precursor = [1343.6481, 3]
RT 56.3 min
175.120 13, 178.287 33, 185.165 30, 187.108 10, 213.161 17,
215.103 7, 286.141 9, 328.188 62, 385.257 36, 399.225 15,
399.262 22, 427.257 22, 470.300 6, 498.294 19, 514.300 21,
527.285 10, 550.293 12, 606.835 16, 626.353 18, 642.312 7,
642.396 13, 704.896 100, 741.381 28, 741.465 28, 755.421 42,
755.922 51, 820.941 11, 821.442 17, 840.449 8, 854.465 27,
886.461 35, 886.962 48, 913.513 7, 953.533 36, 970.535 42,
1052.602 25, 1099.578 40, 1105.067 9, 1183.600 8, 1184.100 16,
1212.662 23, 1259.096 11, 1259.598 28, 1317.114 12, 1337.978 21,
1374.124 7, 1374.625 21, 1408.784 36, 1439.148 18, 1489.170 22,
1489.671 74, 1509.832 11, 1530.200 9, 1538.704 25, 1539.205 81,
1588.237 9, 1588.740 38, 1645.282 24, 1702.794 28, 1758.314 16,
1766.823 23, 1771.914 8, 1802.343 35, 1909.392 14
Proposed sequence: LVDVAQDLVVTEDDC(triox)GTHEGIMMTPVIEGGDVKEPLR
ID confidence: 0.90
Matched intensity: 84%
From protein: DNA-directed RNA polymerase subunit beta' (rpoC, P0A8T8)
Protein's organism: Escherichia coli
Residues the ladder does not order: L1-V2, T11-E12, G16-I21, P25-V26, G30-D31, P35-L36
Assigned peaks:
y13++	704.896
y28++ isotope	1539.205
y27++ isotope	1489.671
b3+	328.188
y14++ isotope	755.922
y16++ isotope	886.962
y9+	970.535
y14++	755.421
y10+	1099.578
y3+	385.257
b9+	953.533
y13+	1408.784
y16++	886.461
a2+	185.165
y23++ isotope	1259.598
y6+	741.465
b7+	741.381
b8+	854.465
y28++	1538.704
b10+	1052.602
y11+	1212.662
y27++	1489.170
a4+	399.262
b4+	427.257
y25++ isotope	1374.625
y4+	514.300
p-NH3+++	1337.978
b5+	498.294
b6+	626.353
y15++ isotope	821.442
b2+	213.161
y22++ isotope	1184.100
b33++	1758.314
y11++	606.835
internal VIEG	399.225
y5+	642.396
y1+	175.120
y10++	550.293
y15++	820.941
y14+	1509.832
y23++	1259.096
internal VD-CO	187.108
y29++	1588.237
internal DVA	286.141
b28++	1530.200
y16+	1771.914
y22++	1183.600
internal VD	215.103
y25++	1374.124
y8+	913.513
a5+	470.300

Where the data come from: Organism of origin: Escherichia coli. Sample conditions: fraction: peptide SEC fraction 5. The protease here was trypsin. Which instrument and fragmentation? Orbitrap Fusion Lumos and HCD.